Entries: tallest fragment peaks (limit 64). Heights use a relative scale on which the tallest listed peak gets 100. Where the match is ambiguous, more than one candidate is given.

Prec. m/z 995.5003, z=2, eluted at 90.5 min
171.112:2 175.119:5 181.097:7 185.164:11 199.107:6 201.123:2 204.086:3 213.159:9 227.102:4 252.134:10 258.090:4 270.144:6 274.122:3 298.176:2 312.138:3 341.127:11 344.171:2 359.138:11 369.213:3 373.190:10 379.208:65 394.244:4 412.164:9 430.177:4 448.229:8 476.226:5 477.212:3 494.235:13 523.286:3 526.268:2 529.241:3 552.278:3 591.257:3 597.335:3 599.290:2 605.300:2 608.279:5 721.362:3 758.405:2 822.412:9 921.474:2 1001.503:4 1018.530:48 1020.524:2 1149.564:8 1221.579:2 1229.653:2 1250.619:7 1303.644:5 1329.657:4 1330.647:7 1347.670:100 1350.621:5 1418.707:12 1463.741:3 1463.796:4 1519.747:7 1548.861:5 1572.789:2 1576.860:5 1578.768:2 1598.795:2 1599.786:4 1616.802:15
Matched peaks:
175.119  y1 +R
758.405  y6
1221.579  y10
1350.621  y11 +E
171.112  b2 +VA
529.241  y9-NH3²⁺
394.244  b4-H2O
Peptide: VAQLDIEFNSDQDILNR
Certainty: 85%
Modified residues: none
Calculated monoisotopic mass: 1988.9803 Da
Mass error: +2.9 ppm
Source protein: DUF4200 domain-containing protein (g.14110, A0A1B6FHF4)
Location: 154-170
Measured neutral mass: 1988.986 Da
Residues whose order the peaks leave open: V1-A2, Q3-I6, F8-D11, Q12-N16

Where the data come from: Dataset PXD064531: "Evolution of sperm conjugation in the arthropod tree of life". Conditions of this sample: organism: Cuerna striata; material: spermatostyles (pooled from several males); extract: SDS-PAGE gel slice, in-gel tryptic digest; fraction: gel slice 3. Peptides were generated by digestion with trypsin. Tandem mass spectra were obtained on Orbitrap Fusion Lumos.